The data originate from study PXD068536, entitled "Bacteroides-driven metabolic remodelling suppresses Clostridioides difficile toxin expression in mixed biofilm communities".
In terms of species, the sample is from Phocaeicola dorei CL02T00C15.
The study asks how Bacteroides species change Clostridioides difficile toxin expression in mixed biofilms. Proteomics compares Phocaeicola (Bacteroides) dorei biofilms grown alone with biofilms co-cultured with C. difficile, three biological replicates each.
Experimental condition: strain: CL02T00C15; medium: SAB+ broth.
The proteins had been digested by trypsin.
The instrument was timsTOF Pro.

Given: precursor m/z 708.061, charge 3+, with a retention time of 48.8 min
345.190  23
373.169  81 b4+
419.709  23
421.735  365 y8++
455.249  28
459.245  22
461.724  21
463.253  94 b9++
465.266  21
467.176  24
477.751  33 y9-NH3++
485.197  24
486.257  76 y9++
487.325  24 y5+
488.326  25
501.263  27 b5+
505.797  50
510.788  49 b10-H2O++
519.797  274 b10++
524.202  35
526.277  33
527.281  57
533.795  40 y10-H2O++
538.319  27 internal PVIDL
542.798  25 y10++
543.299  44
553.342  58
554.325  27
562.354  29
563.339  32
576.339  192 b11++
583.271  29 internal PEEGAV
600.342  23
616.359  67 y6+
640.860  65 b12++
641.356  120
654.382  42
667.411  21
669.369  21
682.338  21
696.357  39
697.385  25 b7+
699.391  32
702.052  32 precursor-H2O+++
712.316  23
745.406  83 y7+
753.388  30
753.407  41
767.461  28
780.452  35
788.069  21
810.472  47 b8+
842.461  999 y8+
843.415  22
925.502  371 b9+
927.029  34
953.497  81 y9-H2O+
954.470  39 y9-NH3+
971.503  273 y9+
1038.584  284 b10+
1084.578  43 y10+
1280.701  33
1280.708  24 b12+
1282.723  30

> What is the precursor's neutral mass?
2121.161 Da, which is the difference m/z − 1.00728 multiplied by 3.

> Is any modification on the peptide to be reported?
No modifications to list.

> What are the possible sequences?
GDVTKPVIDLIEPEEGAVLK
Estimated confidence: 0.99
Competing matches: n/a